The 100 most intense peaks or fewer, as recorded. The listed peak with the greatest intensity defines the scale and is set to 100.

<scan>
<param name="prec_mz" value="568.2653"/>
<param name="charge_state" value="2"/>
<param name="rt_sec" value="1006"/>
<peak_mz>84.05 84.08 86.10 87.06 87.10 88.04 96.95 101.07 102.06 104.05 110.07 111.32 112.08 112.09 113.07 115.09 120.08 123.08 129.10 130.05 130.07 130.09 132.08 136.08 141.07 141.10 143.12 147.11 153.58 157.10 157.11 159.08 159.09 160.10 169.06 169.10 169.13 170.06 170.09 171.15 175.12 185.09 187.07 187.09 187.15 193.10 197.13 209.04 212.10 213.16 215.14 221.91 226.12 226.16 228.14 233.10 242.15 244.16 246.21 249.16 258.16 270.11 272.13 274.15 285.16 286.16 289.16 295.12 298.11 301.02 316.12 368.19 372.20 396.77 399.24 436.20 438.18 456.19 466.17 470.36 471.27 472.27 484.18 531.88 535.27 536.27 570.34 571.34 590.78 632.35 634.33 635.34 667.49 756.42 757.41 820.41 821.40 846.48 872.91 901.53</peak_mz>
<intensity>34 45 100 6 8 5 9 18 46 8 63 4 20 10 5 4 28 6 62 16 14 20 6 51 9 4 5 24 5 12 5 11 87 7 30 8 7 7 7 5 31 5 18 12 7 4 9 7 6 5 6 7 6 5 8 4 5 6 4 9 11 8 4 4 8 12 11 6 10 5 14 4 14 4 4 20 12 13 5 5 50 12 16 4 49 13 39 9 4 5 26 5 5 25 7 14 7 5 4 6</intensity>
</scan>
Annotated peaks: 84.05 -> immonium E-H2O, 87.06 -> immonium N, 102.06 -> a1+, 104.05 -> immonium M, 112.09 -> immonium R-NH3, 157.11 -> y1-H2O+, 159.08 -> a2+, 159.09 -> immonium W, 160.10 -> immonium W isotope, 169.06 -> b2-H2O+, 175.12 -> y1+, 187.07 -> b2+, 272.13 -> y2-NH3+, 289.16 -> y2+, 298.11 -> b3-H2O+, 316.12 -> b3+, 372.20 -> y3-CH4SO+, 436.20 -> y3+, 471.27 -> y4-CH4SO+, 472.27 -> y4-CH4SO+ isotope, 484.18 -> b4-H2O+, 535.27 -> y4+, 536.27 -> prec-CH4SO++, 570.34 -> y5-CH4SO+, 571.34 -> y5-CH4SO+ isotope, 634.33 -> y5+, 635.34 -> y5+ isotope, 756.42 -> y6-CH4SO+, 820.41 -> y6+, 821.40 -> y6+ isotope
Proposed sequence: EGEWVVM[+15.9949]NR (confidence 99%)
Mods: oxidation on M7; Molecular formula: C48H74N14O16S; Monoisotopic mass: 1134.5128 Da; Neutral mass: 1134.516 Da

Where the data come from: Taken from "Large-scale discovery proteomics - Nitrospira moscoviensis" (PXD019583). Species sampled: Nitrospira moscoviensis. The sample: strain: M-1; genome: NZ_CP011801.1; material: cells; medium: NOB mineral salts medium with nitrite; setting: membrane bioreactor, steady state; extract: membrane protein fraction (DDM solubilised). Digested with trypsin. Data were collected on Q Exactive.